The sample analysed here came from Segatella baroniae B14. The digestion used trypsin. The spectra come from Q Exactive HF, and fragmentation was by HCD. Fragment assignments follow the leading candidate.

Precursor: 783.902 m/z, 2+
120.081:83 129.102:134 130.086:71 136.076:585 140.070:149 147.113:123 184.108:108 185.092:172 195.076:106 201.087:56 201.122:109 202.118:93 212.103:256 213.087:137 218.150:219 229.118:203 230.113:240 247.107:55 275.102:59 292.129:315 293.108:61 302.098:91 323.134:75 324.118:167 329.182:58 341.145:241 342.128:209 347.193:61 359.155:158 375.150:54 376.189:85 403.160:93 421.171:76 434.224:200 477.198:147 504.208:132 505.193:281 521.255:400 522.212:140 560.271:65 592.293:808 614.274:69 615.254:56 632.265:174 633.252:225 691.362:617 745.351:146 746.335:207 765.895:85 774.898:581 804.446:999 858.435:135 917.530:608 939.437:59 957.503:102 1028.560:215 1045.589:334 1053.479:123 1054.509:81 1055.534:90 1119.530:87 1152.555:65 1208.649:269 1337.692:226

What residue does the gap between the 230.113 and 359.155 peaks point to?
They sit 129.042 apart, and that matches glutamate (E) (residue mass 129.043).

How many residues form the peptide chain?
The peptide is 14 residues long.

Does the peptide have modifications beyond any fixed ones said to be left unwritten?
No, none.

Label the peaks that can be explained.
129.102 (y1-H2O), 130.086 (y1-NH3), 136.076 (immonium Y), 147.113 (y1), 201.087 (internal EA), 201.122 (y2-NH3), 202.118 (a2), 212.103 (b2-H2O), 213.087 (b2-NH3), 218.150 (y2), 230.113 (b2), 292.129 (internal YQ), 329.182 (y3-H2O), 341.145 (b3-H2O), 342.128 (b3-NH3), 347.193 (y3), 359.155 (b3), 375.150 (internal ASSE), 403.160 (internal EYQ-H2O), 421.171 (internal EYQ), 434.224 (y4), 504.208 (b4-H2O), 505.193 (b4-NH3), 521.255 (y5), 592.293 (y6), 632.265 (b5-H2O), 633.252 (b5-NH3), 691.362 (y7), 745.351 (b6-H2O), 746.335 (b6-NH3), 774.898 (parent-H2O²⁺), 804.446 (y8), 858.435 (b7-H2O), 917.530 (y9), 957.503 (b8-H2O), 1045.589 (y10), 1208.649 (y11), 1337.692 (y12)

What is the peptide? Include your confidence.
- QTEYQILVASSEAK - 99%

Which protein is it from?
alpha-L-rhamnosidase (PBR_1225, D8DV25), residues 60 to 73.